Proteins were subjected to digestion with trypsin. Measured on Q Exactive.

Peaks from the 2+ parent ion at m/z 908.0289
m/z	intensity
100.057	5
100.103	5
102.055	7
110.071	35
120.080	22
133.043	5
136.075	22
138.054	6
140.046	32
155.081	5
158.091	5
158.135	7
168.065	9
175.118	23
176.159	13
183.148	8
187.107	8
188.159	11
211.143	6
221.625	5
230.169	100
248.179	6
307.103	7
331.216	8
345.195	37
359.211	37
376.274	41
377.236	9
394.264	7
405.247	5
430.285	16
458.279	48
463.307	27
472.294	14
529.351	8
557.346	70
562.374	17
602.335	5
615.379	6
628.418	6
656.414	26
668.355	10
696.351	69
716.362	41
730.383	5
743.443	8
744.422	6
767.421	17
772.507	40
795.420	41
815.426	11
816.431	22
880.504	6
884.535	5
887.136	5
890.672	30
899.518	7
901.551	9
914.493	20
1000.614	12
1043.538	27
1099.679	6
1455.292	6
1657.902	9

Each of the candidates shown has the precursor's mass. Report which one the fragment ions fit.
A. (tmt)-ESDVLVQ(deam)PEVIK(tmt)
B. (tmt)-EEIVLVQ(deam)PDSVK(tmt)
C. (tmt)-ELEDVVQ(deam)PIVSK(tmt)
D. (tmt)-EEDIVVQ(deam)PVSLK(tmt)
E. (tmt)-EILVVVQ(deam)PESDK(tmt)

Final answer: C, (tmt)-ELEDVVQ(deam)PIVSK(tmt). Matched b and y ions per candidate: 3 for A, 3 for B, 13 for C, 10 for D and 3 for E.

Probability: 99%
Fragment annotation: immonium E = 102.055, intact tag = 230.169, a1 = 331.216, b1 = 359.211, y1 = 376.274, y2 = 463.307, b2 = 472.294, y3 = 562.374, b4 = 716.362, y5 = 772.507, b5 = 815.426, y6-NH3 = 884.535, precursor-NH3^2 = 899.518, y6 = 901.551, b6 = 914.493, y7 = 1000.614, b7 = 1043.538, y8 = 1099.679